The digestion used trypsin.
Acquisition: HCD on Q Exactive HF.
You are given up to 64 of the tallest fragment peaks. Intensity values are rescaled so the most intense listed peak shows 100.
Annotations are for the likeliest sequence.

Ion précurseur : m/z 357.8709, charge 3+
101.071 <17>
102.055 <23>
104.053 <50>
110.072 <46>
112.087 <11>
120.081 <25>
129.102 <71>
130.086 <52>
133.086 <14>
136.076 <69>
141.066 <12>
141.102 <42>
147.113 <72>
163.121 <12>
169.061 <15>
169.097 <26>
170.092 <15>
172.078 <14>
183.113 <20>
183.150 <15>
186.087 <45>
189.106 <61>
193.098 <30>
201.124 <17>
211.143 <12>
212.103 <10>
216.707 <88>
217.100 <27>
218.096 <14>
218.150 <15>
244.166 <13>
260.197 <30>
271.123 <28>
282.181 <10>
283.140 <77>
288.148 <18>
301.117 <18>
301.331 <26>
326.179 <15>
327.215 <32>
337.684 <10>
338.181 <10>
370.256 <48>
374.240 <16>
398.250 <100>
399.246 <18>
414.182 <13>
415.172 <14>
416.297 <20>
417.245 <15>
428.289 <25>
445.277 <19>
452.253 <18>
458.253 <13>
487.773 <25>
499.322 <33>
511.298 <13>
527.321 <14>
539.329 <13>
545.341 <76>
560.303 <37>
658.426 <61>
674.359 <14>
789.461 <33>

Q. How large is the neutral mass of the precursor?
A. It is 1070.591 Da, since (m/z − 1.00728) × 3 gives that value.

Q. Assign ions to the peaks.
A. 147.113 y1; 260.197 y2; 416.297 y3; 545.341 y4; 658.426 y5; 789.461 y6; 452.253 y7²⁺; 487.773 y8²⁺; 169.097 b2; 283.140 b3; 414.182 b4; 129.102 y1-H2O; 130.086 y1-NH3; 527.321 y4-H2O; 141.102 a2; 102.055 imm E; 104.053 imm M; 112.087 imm R-NH3

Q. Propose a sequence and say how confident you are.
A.
* PANMLERLK (99%)

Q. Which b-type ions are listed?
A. b2, b3 and b4.

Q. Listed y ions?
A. y1, y2, y3, y4, y5, y6, y7 and y8.

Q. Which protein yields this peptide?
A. N-alpha-acetyltransferase 15, NatA auxiliary subunit (Naa15, Q80UM3), residues 270 to 278.

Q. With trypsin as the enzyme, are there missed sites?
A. Missed sites: 1, after R7.